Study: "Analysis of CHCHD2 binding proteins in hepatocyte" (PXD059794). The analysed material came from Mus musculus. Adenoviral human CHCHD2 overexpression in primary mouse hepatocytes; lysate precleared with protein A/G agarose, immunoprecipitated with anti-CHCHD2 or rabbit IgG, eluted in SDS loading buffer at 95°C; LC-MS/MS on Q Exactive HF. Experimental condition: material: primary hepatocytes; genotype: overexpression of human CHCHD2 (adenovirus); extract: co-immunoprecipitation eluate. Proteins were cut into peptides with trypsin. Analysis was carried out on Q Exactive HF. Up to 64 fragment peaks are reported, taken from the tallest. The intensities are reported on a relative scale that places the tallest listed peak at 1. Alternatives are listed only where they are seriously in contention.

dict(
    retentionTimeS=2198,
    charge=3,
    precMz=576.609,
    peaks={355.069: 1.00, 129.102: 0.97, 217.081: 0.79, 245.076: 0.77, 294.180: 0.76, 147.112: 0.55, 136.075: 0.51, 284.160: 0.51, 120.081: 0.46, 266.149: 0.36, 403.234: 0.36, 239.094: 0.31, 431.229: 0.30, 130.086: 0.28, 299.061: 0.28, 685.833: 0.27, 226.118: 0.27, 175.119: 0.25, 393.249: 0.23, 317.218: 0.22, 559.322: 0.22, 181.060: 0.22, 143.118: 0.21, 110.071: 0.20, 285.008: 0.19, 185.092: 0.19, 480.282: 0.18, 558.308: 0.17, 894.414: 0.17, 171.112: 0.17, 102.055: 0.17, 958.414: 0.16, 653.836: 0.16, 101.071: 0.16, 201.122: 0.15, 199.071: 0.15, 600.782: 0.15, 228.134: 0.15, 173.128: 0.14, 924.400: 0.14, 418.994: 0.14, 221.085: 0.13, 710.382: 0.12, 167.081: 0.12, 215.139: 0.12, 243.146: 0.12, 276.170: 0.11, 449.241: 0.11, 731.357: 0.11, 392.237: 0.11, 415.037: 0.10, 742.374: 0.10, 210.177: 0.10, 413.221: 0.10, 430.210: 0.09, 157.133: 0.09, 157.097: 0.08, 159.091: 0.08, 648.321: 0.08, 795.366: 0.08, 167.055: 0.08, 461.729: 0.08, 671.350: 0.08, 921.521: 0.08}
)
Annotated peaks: y1 +K at 147.112, y3 +GI at 317.218, y6 +ESD at 648.321, y8 +YM(+15.99) at 958.414, y10(2+) +NK at 600.782, y12(2+) +GL at 685.833, y13(2+) +L at 742.374, b2 +DE at 245.076, y1-H2O at 129.102, y1-NH3 at 130.086, y7-CH4SO at 731.357, y8-CH4SO at 894.414, y12-CH4SO(2+) at 653.836, a2 at 217.081, imm E at 102.055, imm Y at 136.075
Best hit: DELGLNKYM(+15.99)ESDGIK (confident, 99%)
Modifications: oxidation on M9
Elemental formula: C73H118N18O28S
Share of listed intensity explained: 36%
Bonds covered: 7 of 14
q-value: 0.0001
From protein: Carbamoyl-phosphate synthase [ammonia], mitochondrial (Cps1, Q8C196)
Protein positions: 113-127
Taxon: Mus musculus
Measured neutral mass: 1726.805 Da
Order not shown by the fragments: D1-E2, G4-L5, N6-K7, Y8-M9, E10-D12, G13-I14